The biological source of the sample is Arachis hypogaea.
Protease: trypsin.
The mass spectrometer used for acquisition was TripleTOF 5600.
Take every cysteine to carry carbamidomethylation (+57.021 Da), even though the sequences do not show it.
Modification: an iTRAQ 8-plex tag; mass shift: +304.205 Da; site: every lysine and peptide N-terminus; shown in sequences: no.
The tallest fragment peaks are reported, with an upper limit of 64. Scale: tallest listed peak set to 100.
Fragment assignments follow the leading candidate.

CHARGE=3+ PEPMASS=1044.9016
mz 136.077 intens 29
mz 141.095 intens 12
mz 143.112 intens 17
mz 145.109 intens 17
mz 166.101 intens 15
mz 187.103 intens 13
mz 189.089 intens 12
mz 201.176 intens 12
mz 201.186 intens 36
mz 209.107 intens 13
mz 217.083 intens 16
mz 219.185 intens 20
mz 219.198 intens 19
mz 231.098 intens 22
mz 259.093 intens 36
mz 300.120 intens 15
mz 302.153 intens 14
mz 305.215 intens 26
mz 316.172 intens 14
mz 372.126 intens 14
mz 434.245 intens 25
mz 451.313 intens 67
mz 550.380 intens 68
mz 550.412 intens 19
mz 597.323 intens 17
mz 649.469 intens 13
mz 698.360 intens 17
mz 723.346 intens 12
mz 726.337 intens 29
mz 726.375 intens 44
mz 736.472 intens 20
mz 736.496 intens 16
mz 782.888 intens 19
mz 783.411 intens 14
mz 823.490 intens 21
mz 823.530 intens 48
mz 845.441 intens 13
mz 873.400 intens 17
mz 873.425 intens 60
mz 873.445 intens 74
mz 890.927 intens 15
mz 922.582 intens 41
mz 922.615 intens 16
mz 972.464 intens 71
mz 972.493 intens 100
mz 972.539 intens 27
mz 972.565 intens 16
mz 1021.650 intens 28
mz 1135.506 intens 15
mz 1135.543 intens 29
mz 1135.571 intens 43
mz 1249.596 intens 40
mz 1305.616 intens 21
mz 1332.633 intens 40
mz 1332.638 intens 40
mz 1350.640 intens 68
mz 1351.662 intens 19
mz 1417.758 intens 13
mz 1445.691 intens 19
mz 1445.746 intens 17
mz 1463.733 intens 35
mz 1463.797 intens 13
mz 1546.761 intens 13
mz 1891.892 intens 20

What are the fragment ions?
451.313,y1+ +K
550.380,y2+ +V
736.496,y4+ +SV
823.530,y5+ +S
922.582,y6+ +V
1021.650,y7+ +V
434.245,b1+ +E
597.323,b2+ +Y
726.375,b3+ +E
873.425,b4+ +F
972.493,b5+ +V
1135.571,b6+ +Y
1249.596,b7+ +N
1350.640,b8+ +T
1463.733,b9+ +L
1332.638,b8-H2O+
1445.746,b9-H2O+
1546.761,b10-H2O+
1891.892,b13-H2O+
698.360,a3+
231.098,internal TE
302.153,internal MAV
136.077,immonium Y

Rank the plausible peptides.
EYEFVYNTLTDTEMAVVSSVVK 99%

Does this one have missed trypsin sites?
There are none.

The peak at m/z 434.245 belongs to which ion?
Assignment for m/z 434.245: b1+, i.e. the first residue (E), charge 1+.

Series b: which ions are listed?
b1, b2, b3, b4, b5, b6, b7, b8 and b9.